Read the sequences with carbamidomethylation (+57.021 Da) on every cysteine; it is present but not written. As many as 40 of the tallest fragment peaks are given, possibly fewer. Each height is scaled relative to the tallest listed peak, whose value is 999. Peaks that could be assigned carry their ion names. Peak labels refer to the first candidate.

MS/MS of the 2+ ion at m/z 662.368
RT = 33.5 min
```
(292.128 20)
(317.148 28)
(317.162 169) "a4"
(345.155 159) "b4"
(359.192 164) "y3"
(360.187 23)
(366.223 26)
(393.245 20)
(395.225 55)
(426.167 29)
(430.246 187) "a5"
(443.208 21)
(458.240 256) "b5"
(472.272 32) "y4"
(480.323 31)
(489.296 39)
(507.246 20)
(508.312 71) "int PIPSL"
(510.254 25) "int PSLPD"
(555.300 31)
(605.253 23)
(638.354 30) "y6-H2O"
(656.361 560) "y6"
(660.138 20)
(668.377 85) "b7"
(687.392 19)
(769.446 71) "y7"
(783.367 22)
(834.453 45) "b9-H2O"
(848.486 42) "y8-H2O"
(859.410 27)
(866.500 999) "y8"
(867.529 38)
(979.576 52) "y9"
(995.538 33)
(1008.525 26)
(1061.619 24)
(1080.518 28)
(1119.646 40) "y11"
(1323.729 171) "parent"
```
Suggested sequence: FGS(-h2o)AIPIPSLPDK
Chance of being right: 0.75
Could also be: -
Precursor neutral mass: 1322.721 Da

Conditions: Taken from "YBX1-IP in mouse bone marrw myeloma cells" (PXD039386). This sample is of Mus musculus origin. Conditions of this sample: material: bone marrow myeloma cells; treatment: immunoprecipitation with anti-YBX1 antibody; extract: YBX1 immunoprecipitate, in-gel trypsin digest. The proteins had been digested by trypsin. The instrument was Q Exactive HF, and the fragmentation method was CID.